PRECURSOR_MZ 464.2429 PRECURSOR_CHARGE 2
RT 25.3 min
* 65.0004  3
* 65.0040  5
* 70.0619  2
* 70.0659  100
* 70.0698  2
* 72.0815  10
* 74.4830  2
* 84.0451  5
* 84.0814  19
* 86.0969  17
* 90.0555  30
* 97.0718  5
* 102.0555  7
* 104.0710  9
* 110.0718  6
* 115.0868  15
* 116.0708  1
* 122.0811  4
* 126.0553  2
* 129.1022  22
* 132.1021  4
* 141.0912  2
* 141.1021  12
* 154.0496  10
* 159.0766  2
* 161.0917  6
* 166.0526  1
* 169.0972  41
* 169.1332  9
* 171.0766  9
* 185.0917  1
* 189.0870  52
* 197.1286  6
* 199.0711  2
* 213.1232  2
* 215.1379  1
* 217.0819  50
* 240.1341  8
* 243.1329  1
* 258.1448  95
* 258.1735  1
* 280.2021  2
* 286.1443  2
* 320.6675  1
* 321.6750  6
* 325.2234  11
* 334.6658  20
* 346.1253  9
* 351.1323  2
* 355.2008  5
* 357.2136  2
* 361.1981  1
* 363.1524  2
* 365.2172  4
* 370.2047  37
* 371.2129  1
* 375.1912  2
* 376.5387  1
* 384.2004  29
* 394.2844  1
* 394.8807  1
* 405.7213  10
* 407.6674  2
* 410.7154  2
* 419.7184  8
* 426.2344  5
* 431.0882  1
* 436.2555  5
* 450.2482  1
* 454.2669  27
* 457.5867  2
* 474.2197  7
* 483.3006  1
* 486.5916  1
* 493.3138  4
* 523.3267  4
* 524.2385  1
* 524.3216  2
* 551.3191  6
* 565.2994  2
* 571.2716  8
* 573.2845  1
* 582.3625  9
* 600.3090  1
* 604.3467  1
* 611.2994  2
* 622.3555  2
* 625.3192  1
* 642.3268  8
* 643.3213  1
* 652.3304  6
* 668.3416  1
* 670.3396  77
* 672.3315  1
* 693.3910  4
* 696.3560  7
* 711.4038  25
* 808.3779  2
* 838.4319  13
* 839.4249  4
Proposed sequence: SEEKPVPAA
Confidence: 99%
Modifications: none | Formula: C40H66N10O15 | Explained intensity: 71% | Protein: Jupiter microtubule associated homolog 1 (JPT1, Q9UK76) | Protein positions: 119-127 | Protein's organism: Homo sapiens | Stretches of unproven order: S1-E2
Ions assigned: y1 (90.0555) | y2 (161.0917) | y3 (258.1448) | y4 (357.2136) | y5 (454.2669) | y6 (582.3625) | y7 (711.4038) | b2 (217.0819) | b3 (346.1253) | b4 (474.2197) | b5 (571.2716) | b6 (670.3396) | b7 2+ (384.2004) | b8 (838.4319) | b8 2+ (419.7184) | y3-H2O (240.1341) | y7-H2O (693.3910) | b2-H2O (199.0711) | b6-H2O (652.3304) | b7-H2O 2+ (375.1912) | b8-H2O 2+ (410.7154) | a2 (189.0870) | internal PA-CO (141.1021) | internal PA (169.0972) | internal PV-CO (169.1332) | internal PV (197.1286) | internal KPV (325.2234) | internal EKP (355.2008) | internal PVPA (365.2172) | imm P (70.0659) | imm V (72.0815) | imm E-H2O (84.0451) | imm K-NH3 (84.0814) | imm E (102.0555)

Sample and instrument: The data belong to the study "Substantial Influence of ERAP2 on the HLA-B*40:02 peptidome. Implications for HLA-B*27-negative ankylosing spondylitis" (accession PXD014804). Taxon: Homo sapiens. Note that the peptides were measured with no protease digestion. The peptide ions were fragmented by HCD; the mass spectrometer was Q Exactive.